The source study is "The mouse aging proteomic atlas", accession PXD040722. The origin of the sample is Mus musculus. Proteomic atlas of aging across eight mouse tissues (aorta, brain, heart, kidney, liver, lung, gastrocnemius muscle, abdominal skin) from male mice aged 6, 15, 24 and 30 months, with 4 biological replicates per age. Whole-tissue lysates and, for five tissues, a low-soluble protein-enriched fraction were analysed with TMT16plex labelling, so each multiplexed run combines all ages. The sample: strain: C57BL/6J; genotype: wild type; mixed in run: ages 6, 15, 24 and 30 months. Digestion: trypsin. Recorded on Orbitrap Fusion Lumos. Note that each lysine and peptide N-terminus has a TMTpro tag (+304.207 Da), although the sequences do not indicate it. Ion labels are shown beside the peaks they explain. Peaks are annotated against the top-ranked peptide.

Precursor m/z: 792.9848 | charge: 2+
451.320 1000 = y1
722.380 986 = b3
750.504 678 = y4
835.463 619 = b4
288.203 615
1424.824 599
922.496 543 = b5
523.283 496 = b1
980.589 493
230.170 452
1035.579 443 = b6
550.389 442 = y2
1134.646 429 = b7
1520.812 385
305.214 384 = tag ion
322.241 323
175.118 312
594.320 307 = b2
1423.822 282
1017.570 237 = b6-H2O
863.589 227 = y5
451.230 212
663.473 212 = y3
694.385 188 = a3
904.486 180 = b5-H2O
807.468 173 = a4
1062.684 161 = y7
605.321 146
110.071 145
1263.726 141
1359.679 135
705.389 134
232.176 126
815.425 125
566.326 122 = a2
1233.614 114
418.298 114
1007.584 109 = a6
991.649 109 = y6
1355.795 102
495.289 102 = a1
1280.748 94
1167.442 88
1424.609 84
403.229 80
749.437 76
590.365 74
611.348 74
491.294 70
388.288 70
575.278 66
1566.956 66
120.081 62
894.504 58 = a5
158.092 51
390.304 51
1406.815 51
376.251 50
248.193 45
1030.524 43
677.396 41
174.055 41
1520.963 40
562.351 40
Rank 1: W(diox)AQISLVK
Reliability: probable
Formula: C61[13C]14H123N13[15N]4O19
Backbone bonds with an ion: 7 of 7
Taxon: Mus musculus
Measured neutral mass: 1583.955 Da
Residues whose order the peaks leave open: none